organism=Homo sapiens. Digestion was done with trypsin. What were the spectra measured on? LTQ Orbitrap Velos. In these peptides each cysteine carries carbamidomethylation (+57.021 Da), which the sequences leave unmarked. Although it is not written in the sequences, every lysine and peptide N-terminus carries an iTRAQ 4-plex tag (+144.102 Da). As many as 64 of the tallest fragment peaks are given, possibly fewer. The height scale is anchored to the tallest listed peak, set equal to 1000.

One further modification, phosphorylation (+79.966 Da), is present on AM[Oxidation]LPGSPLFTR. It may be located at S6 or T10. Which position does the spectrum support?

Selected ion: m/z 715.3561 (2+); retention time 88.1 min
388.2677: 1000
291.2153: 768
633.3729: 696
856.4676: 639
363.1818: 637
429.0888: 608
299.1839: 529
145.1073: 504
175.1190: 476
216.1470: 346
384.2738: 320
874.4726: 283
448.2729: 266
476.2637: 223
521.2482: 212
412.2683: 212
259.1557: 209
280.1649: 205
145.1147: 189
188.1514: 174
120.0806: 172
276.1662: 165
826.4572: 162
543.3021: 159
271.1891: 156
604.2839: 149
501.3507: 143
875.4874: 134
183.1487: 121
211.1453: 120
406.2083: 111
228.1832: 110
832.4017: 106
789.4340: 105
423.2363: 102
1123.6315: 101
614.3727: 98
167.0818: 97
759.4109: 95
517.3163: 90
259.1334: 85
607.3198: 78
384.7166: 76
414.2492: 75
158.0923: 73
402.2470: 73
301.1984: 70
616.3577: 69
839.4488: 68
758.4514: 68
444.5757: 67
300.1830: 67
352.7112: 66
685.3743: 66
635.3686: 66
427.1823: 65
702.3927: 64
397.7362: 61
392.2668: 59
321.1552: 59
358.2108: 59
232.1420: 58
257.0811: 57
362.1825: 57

The signal assigned to y2 at 276.1662, y3 at 423.2363 and y5 at 633.3729 is compatible with S6 and not with T10. S6 is the modified position, so the peptide reads AM[Oxidation]LPGS[Phospho]PLFTR.

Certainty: 0.99
Annotated peaks:
- imm(F), 120.0806
- y1-NH3, 158.0923
- y1, 175.1190
- a1, 188.1514
- b1, 216.1470
- y2, 276.1662
- b2-CH4SO, 299.1839
- internal PLF, 358.2108
- b2, 363.1818
- y3-NH3, 406.2083
- b3-CH4SO, 412.2683
- y3, 423.2363
- a3, 448.2729
- b3, 476.2637
- y5, 633.3729
- y6-H3PO4, 702.3927
- y7-H3PO4, 759.4109
- y8-H3PO4, 856.4676